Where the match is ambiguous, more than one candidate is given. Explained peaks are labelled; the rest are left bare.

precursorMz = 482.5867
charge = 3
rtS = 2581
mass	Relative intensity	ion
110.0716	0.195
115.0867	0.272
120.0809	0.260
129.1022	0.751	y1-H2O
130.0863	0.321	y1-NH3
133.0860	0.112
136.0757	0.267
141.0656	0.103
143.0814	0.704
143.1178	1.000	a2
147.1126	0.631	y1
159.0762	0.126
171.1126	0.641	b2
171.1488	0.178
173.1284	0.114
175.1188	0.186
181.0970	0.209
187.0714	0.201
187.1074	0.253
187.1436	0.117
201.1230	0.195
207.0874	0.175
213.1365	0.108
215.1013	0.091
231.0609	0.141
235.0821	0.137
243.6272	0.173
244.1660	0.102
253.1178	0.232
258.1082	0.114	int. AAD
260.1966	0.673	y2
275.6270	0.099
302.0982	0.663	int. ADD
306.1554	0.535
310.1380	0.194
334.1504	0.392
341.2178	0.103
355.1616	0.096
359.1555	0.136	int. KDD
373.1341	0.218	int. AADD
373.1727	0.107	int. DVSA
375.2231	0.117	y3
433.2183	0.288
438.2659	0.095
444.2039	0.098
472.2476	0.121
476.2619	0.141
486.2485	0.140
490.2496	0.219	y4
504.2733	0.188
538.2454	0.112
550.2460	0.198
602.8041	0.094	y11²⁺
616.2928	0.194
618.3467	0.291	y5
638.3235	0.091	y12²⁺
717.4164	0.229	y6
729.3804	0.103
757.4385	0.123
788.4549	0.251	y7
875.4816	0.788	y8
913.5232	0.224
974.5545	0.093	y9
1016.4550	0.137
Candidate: VAADDVSAVKDDLK (prob. 99%)
Mods: none; Chemical formula: C61H104N16O24; Error: -1.8 ppm; Explained intensity: 47%; Source protein: Bacchus (Bacc, Q9VQF7); Species: Drosophila melanogaster

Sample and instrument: Species: Drosophila melanogaster. Proteins were proteolysed with trypsin. Precursors were fragmented using HCD; instrument: Q Exactive.